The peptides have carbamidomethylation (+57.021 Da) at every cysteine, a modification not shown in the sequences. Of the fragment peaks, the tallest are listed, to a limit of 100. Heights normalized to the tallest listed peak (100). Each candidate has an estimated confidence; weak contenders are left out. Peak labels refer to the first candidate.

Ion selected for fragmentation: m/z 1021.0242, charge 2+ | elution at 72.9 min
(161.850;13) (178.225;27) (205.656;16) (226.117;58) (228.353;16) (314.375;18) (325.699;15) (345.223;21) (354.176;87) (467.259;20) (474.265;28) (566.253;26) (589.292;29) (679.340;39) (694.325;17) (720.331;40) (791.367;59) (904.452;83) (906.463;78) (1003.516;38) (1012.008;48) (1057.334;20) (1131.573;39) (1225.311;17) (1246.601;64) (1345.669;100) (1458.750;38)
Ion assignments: 226.117 [int PQ], 345.223 [y3], 354.176 [int PQQ], 467.259 [int PQQI], 474.265 [y4], 566.253 [b5-NH3], 589.292 [y5], 679.340 [b6-NH3], 720.331 [y6], 791.367 [y7], 904.452 [y8], 906.463 [y16++], 1003.516 [y9], 1012.008 [parent-H2O++], 1131.573 [y10], 1246.601 [y11], 1345.669 [y12], 1458.750 [y13]
Call: QTPQQIVDQVLAMDEGLR
P(correct): 99%
Mods: none | Intensity explained: 85% | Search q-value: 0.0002 | Protein match: UvrABC system protein A (uvrA, A0QYW4) | Species: Mycolicibacterium smegmatis | Precursor neutral mass: 2040.034 Da

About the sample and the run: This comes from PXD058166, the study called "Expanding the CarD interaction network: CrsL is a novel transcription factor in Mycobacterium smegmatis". The analysed material came from Mycolicibacterium smegmatis. Experimental condition: material: cells; genotype: CarD-FLAG; treatment: anhydrotetracycline induction; dose: 1 ng/mL anhydrotetracycline; time: exponential phase (6 h); medium: Middlebrook 7H9 with 0.2% glycerol and 0.05% Tween 80; extract: anti-FLAG immunoprecipitation eluate. Digestion: trypsin. Instrument: Orbitrap Fusion Lumos, HCD.